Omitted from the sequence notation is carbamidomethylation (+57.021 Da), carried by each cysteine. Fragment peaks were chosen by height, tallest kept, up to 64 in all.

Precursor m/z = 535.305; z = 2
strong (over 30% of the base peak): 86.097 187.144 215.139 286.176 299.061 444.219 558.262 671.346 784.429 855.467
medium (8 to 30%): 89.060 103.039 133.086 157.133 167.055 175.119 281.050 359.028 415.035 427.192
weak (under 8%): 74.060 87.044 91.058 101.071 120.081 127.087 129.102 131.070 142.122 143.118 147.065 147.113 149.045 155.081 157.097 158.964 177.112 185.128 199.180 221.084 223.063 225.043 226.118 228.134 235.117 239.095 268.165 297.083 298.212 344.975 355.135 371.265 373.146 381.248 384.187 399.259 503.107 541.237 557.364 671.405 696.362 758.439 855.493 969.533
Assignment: TLAILNPGDR
Assignment confidence: very strong, 99%
PTMs: none; Molecular formula: C46H80N14O15; Cleavages seen: 6 of 9; Source protein: YNCE-like beta-propeller domain-containing protein (NCAV_0415, A0A2K5APS5); Residues: 226-235; Protein's organism: Candidatus Nitrosocaldus; Order not shown by the fragments: T1-L2, P7-D9
Assigned peaks:
74.060 → a1
86.097 → imm L/I
127.087 → int PG-CO
155.081 → int PG
157.133 → int LA-CO
175.119 → y1
185.128 → int LA
187.144 → a2
215.139 → b2
228.134 → int LN
268.165 → b3-H2O
286.176 → b3
298.212 → int LAI
371.265 → a4
381.248 → b4-H2O
399.259 → b4
427.192 → y4-NH3
444.219 → y4
541.237 → y5-NH3
558.262 → y5
671.346 → y6
784.429 → y7
855.467 → y8

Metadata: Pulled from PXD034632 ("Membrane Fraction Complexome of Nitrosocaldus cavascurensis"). The biological source of the sample is Candidatus Nitrosocaldus cavascurensis. Conditions of this sample: material: cell membrane fraction; medium: freshwater medium with 1 mM ammonium chloride and 1 mM pyruvate; setting: bioreactor batch culture at 68 °C, pH 7.0; extract: n-dodecyl-beta-D-maltoside solubilized membrane proteins, blue-native PAGE gel bands. Cleaved with trypsin. Measured on Q Exactive HF. Fragment peaks have been charge-reduced to 1+ wherever their charge could be determined.